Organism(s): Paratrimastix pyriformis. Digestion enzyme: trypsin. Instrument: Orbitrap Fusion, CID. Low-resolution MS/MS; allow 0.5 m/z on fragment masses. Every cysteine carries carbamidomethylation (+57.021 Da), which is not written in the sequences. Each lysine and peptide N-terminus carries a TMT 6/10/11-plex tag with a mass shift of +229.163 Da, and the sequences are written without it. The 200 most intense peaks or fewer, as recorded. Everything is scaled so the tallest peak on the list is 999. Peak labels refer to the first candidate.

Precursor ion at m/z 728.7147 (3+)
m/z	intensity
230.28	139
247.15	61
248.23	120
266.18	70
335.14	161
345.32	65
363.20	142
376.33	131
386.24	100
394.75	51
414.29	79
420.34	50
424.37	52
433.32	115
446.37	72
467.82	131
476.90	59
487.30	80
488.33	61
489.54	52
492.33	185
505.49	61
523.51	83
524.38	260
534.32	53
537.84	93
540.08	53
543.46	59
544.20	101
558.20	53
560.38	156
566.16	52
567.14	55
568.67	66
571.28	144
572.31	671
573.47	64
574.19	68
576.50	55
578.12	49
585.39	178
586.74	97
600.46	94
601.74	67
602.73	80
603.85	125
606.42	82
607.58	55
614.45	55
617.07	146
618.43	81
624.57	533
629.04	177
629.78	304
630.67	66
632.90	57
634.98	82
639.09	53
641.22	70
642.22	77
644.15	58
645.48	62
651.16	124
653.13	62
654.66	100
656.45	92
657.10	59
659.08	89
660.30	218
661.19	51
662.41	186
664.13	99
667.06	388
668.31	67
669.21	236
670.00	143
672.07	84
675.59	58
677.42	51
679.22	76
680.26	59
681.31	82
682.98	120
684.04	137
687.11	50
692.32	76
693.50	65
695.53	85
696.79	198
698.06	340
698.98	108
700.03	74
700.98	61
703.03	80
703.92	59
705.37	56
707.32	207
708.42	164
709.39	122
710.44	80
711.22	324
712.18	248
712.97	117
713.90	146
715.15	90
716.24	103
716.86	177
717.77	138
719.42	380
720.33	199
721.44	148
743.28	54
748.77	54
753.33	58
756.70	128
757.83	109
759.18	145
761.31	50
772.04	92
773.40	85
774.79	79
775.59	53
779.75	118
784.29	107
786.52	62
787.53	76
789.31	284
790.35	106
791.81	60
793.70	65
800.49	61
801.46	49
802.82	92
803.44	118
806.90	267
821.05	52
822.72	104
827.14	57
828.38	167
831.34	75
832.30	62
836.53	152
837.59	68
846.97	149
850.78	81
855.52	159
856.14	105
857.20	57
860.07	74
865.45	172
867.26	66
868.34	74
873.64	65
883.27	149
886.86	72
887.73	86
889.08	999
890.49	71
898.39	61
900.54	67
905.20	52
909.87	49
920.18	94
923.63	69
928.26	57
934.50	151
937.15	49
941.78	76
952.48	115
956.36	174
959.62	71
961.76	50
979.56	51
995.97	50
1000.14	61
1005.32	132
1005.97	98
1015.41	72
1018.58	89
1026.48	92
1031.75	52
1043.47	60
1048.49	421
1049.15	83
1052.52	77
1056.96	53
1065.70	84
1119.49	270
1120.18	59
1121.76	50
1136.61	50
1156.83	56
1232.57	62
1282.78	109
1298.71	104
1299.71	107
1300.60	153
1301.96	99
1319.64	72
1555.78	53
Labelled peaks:
| m/z | ion |
|---|---|
| 345.32 | y3 +AVR |
| 492.33 | y4 +F |
| 789.31 | y6 +CH |
| 1048.49 | y8 +CV |
| 1119.49 | y9 +A |
| 560.38 | y9(2+) |
| 1232.57 | y10 +L |
| 617.07 | y10(2+) |
| 1319.64 | y11 +S |
| 660.30 | y11(2+) |
| 806.90 | y14(2+) +PPV |
| 386.24 | b2 +GV |
| 572.31 | b4 +GE |
| 865.45 | b7 +PPV |
| 952.48 | b8 +S |
| 1065.70 | b9 +L |
| 1136.61 | b10 +A |
| 698.06 | b12(2+) +CV |
| 1555.78 | b13 +C |
| 846.97 | b14(2+) +H |
| 934.50 | b8-H2O |
| 573.47 | b4 M+1 |
| 790.35 | y6 M+1 |
ID: GVGEPPVSLACVCHFAVR
Confidence in the match: 0.99
Next best: n/a
Modifications: only the fixed ones; Monoisotopic mass: 2183.1183 Da; Protein match: Xanthine dehydrogenase (PAPYR_7482, A0ABQ8UD14); Protein's organism: Paratrimastix pyriformis; Order not shown by the fragments: G1-V2, G3-E4, P5-V7, C11-V12, A16-R18